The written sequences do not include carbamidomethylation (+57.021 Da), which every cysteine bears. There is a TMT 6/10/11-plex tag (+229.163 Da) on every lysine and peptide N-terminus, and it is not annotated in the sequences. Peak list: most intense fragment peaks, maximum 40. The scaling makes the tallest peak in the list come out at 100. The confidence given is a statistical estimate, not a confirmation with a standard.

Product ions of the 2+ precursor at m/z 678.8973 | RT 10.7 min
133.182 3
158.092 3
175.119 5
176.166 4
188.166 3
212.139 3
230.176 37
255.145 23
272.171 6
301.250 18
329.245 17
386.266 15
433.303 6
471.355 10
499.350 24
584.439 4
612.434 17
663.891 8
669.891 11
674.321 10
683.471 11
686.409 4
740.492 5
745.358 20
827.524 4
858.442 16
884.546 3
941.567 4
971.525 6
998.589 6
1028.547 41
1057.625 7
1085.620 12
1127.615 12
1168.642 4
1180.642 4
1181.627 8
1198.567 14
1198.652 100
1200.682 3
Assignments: y1 +R at 175.119, y2 +P at 272.171, y8 at 674.321, y9 +A at 745.358, y10 +I at 858.442, y11 +L at 971.525, y12 +G at 1028.547, b1 +V at 329.245, b2 +G at 386.266, b3 +L at 499.350, b4 +I at 612.434, b5 +A at 683.471, b6 +G at 740.492, b7 +S at 827.524, b8 +G at 884.546, b9 +G at 941.567, b10 +G at 998.589, b11 +S at 1085.620, y1-NH3 at 158.092, y2-NH3 at 255.145, a1 at 301.250, a3 at 471.355, a4 at 584.439, a11 at 1057.625, parent-H2O^2 at 669.891
Candidates:
  VGLIAGSGGGSPR: 99%
Mass error: +5.6 ppm; Matched intensity: 58%; Backbone bonds with an ion: 12 of 12; Protein: 3-oxoacyl-[acyl-carrier-protein] synthase 1 (fabB, P0A953); Protein positions: 99-111; Species: Escherichia coli; Precursor neutral mass: 1355.780 Da

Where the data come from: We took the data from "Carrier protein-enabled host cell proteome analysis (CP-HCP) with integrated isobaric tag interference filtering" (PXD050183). In terms of species, the sample is from Escherichia coli. Conditions of this sample: strain: DH5-alpha; material: cell lysate digest; medium: LB broth. The protease here was trypsin. Measured on Orbitrap Fusion (HCD).